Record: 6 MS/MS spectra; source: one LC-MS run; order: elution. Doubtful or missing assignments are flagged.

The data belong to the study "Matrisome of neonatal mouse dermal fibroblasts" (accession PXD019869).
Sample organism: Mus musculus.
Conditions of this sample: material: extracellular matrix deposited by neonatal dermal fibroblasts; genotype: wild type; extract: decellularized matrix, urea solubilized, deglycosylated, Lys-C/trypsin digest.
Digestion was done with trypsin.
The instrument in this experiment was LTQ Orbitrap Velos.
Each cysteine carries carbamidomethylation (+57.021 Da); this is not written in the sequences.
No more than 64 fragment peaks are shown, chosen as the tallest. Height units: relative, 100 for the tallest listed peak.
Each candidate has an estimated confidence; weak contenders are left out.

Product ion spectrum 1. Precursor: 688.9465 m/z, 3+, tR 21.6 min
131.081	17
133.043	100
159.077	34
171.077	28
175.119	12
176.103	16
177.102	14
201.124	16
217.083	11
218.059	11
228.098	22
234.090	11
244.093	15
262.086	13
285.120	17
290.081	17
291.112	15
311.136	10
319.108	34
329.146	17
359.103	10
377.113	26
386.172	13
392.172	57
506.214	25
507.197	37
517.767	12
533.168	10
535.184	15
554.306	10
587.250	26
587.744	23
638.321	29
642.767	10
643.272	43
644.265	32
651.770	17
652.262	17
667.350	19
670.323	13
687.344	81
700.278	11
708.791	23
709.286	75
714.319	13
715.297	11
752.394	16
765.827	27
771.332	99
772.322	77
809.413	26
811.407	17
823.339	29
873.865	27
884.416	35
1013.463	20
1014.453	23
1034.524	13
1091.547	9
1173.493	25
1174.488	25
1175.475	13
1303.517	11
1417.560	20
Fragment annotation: 131.081 is a2, 133.043 is immonium C(cam), 159.077 is b2, 175.119 is y1, 217.083 is int TD, 218.059 is int GC, 234.090 is int CT-CO, 262.086 is int CT, 290.081 is int EC, 291.112 is a3, 319.108 is b3, 359.103 is int CTD-H2O, 377.113 is int CTD, 386.172 is y7++, 392.172 is y3, 506.214 is y4, 535.184 is b5, 587.250 is y10++, 642.767 is y11-H2O++, 643.272 is y5, 651.770 is y11++, 700.278 is y12-H2O++, 709.286 is y12++, 714.319 is y6, 765.827 is y13++, 771.332 is y7, 823.339 is y14++, 873.865 is y15++, 884.416 is y8, 1013.463 is y9, 1173.493 is y10, 1174.488 is y10 iso1, 1417.560 is y12
Top hit: TGCTDIN(+0.98)ECEIGAHNCGR
Probability: 80%

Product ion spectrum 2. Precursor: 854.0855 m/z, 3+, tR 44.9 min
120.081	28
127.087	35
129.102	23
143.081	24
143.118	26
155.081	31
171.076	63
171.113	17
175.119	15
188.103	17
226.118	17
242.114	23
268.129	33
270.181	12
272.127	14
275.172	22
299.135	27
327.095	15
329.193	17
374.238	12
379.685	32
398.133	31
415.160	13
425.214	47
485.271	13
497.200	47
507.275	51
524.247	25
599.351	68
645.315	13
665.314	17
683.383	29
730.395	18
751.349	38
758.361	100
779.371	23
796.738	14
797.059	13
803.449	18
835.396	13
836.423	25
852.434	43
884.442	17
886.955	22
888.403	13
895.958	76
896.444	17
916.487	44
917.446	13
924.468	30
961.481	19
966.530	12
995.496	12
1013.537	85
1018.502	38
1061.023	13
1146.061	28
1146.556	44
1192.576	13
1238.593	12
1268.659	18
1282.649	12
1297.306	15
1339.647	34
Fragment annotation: 120.081 is immonium F, 129.102 is y1-H2O, 226.118 is int AGP, 268.129 is int GPP(+15.99), 275.172 is y3, 327.095 is b4-NH3, 374.238 is y4, 398.133 is b5-NH3, 415.160 is b5, 485.271 is y6-NH3, 497.200 is b6-NH3, 507.275 is y11++, 599.351 is y7, 797.059 is y28+++, 803.449 is y9, 886.955 is y20-H2O++, 895.958 is y20++, 916.487 is y10, 924.468 is y21++, 995.496 is y23++, 1013.537 is y11, 1268.659 is y14
Top hit: GNDGAVGAAGPP(+15.99)GPTGPTGPP(+15.99)GFPGAVGAK
Probability: 35%

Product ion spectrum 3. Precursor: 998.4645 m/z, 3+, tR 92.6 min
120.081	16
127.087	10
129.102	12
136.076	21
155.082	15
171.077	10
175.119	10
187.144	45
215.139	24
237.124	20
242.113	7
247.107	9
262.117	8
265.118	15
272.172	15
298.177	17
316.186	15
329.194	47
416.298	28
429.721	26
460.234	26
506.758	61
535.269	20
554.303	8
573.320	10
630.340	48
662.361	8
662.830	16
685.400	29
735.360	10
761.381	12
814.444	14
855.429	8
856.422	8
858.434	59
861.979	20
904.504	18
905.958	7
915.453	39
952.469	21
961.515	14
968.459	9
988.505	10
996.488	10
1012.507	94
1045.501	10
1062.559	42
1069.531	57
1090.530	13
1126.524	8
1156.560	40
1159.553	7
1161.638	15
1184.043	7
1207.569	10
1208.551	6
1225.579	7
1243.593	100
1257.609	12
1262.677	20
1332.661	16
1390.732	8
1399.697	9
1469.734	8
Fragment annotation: 120.081 is immonium F, 129.102 is y1-H2O, 136.076 is immonium Y, 187.144 is a2, 215.139 is b2, 298.177 is b3-H2O, 316.186 is b3, 416.298 is y3, 685.400 is y6, 814.444 is y7, 855.429 is y15++, 905.958 is y16++, 961.515 is y8, 1062.559 is y9, 1126.524 is y19++, 1161.638 is y10, 1184.043 is y20++, 1262.677 is y11, 1390.732 is y12
Top hit: TLTYFN(+0.98)YDYTGDFQTVTFEGPDIRK isolated at M+1
Probability: 90%
Theoretical neutral mass: 2991.3814 Da
Intensity explained: 26%
Bond coverage: 14 of 24

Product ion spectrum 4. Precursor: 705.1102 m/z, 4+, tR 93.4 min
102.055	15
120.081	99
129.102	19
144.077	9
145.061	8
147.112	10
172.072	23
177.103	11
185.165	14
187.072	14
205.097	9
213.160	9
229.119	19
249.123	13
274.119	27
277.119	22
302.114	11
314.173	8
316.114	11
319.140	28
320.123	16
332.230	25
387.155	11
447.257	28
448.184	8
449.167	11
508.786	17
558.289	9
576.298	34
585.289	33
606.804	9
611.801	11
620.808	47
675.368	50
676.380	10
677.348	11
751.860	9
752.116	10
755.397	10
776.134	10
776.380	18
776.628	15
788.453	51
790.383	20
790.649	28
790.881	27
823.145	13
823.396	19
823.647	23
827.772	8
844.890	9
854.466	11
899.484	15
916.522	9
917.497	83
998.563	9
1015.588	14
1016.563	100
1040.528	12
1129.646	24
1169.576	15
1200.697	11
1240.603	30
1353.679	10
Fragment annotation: 102.055 is immonium E, 120.081 is immonium F, 129.102 is y1-H2O, 144.077 is a2, 147.112 is y1, 172.072 is b2, 177.103 is int GF-CO, 185.165 is int IV-CO, 187.072 is int GE, 205.097 is int GF, 213.160 is int IV, 229.119 is int EV, 249.123 is int FE-CO, 277.119 is int FE, 302.114 is b3-NH3, 314.173 is int EAI, 316.114 is int GEE, 319.140 is b3, 332.230 is y3, 387.155 is int GEEA, 447.257 is y4, 448.184 is b4, 508.786 is y9++, 558.289 is y5-H2O, 576.298 is y5, 675.368 is y6, 788.453 is y7, 899.484 is y8-H2O, 917.497 is y8, 1016.563 is y9, 1129.646 is y10
Top hit: NGFEPASLKEEVGEEAIVELVEN(+0.98)GKK isolated at M+1
Probability: 45%
Alternatives: N(+0.98)GFEPASLKEEVGEEAIVELVEN(+0.98)GKK 15%
A deamidated peptide is hard to tell from a heavier isotope of the unmodified one.

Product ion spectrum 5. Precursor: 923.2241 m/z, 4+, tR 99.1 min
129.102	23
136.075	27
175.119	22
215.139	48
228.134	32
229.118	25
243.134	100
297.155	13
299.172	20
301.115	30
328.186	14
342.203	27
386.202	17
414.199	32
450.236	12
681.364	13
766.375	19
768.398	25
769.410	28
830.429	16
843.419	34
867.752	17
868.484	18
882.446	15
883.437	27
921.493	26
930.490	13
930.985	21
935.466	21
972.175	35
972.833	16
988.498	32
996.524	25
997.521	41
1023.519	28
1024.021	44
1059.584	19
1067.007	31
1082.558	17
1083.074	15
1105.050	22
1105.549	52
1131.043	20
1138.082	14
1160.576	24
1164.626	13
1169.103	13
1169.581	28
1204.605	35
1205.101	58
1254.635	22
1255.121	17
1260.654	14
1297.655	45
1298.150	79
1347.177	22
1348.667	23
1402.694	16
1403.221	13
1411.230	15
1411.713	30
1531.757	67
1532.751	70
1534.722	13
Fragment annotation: 136.075 is immonium Y, 175.119 is y1, 215.139 is a2, 228.134 is int VQ, 229.118 is int DL, 243.134 is b2, 299.172 is int IGQ, 301.115 is int GQD, 328.186 is int DLV, 414.199 is int IGQD, 681.364 is y5, 766.375 is y12++, 768.398 is y6, 769.410 is b7, 830.429 is y13++, 868.484 is b8, 882.446 is y7, 921.493 is y15-H2O++, 930.490 is y15++, 930.985 is y15++ iso1, 996.524 is b9, 1023.519 is y17++, 1024.021 is y17++ iso1, 1105.050 is y18++, 1105.549 is y18++ iso1, 1160.576 is y19-H2O++, 1164.626 is b11-H2O, 1169.581 is y19++, 1205.101 is y20++, 1254.635 is y21++, 1298.150 is y22++, 1402.694 is y24-H2O++, 1411.713 is y24++, 1531.757 is y12, 1532.751 is y12 iso1
Top hit: LEIGQDLVQVSVAQ(+0.98)YADTVKPEFYLNSYTNKR
Probability: 40%
Alternatives: LEIGQDLVQVSVAQYADTVKPEFYLNSYTNKR isolated at M+1 25%; LEIGQDLVQ(+0.98)VSVAQYADTVKPEFYLNSYTNKR 5%

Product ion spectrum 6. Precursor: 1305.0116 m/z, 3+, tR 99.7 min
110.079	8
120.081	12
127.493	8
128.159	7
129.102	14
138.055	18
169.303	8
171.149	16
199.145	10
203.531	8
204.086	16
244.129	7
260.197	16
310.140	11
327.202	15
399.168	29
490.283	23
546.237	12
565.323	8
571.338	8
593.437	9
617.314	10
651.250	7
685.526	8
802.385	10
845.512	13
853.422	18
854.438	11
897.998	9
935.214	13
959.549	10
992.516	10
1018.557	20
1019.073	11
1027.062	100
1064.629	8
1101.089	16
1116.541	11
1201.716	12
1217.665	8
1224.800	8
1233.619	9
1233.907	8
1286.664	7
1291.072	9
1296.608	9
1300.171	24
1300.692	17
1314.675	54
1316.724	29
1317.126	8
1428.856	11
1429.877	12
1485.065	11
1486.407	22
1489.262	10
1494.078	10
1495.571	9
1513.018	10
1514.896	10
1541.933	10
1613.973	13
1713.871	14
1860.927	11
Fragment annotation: 120.081 is immonium F, 129.102 is y1-H2O, 171.149 is a2, 199.145 is b2, 260.197 is y2, 310.140 is int PPD, 327.202 is b3, 399.168 is int PWD, 490.283 is y4, 546.237 is int PWDF, 802.385 is b7, 845.512 is y7, 959.549 is y8, 1018.557 is y18-H2O++, 1101.089 is y19++, 1233.619 is b22-H2O++, 1300.171 is y22++, 1314.675 is b12, 1316.724 is y11, 1713.871 is y30++
Top hit: VVQCSDLGLDKVPWDFPPDTTLLDLQ(+0.98)NNKITEIK
Probability: 45%
Alternatives: VVQCSDLGLDKVPWDFPPDTTLLDLQN(+0.98)NKITEIK 30%; VVQCSDLGLDKVPWDFPPDTTLLDLQNNKITEIK isolated at M+1 5%